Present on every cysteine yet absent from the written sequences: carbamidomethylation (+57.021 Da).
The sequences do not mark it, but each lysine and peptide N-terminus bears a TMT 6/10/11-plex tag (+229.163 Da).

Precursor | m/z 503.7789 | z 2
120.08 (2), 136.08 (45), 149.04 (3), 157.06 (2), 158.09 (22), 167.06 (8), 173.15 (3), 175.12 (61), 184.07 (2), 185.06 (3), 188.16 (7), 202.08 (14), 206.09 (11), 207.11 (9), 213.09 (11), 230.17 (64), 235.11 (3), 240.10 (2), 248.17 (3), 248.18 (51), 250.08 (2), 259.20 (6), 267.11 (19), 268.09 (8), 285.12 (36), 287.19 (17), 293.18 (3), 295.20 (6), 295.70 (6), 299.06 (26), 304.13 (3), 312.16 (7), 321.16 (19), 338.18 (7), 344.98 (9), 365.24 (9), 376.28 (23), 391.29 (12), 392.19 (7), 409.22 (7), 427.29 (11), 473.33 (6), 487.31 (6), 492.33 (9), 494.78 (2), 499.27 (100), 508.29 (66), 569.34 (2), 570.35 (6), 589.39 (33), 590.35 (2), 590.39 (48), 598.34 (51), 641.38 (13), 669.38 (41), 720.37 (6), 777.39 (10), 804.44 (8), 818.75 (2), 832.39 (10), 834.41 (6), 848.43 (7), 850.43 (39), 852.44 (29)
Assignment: GPDVAYR (99%)
PTMs: only the fixed ones | Calculated mass: 1005.5446 Da | Matched intensity: 53% | Backbone bonds with an ion: 5 of 6 | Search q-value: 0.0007 | From protein: Collagen alpha-1(V) chain (COL5A1, P20908) | Residues: 70-76
Fragment matches: immonium Y 136.08, y1-17 158.09, y1 175.12, int(AY-28) 207.11, int(PD) 213.09, intact tag 230.17, int(AY) 235.11, a1 259.20, b1 287.19, int(PDV) 312.16, y2-17 321.16, y2 338.18, y3-17 392.19, y3 409.22, p-18(2+) 494.78, b3 499.27, y4 508.29, a4 570.35, b4 598.34, a5 641.38, b5 669.38, y6 720.37

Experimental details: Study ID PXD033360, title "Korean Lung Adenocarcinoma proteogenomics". Sample origin: Homo sapiens. Experimental condition: material: lung tissue; clinical group: never-smoker lung adenocarcinoma without EGFR or ALK alteration; extract: tryptic peptides, high-pH reversed-phase fraction, global proteome; fraction: 2. The peptides result from digestion with trypsin. The fragmentation method was HCD, and the measurements were made on Q Exactive.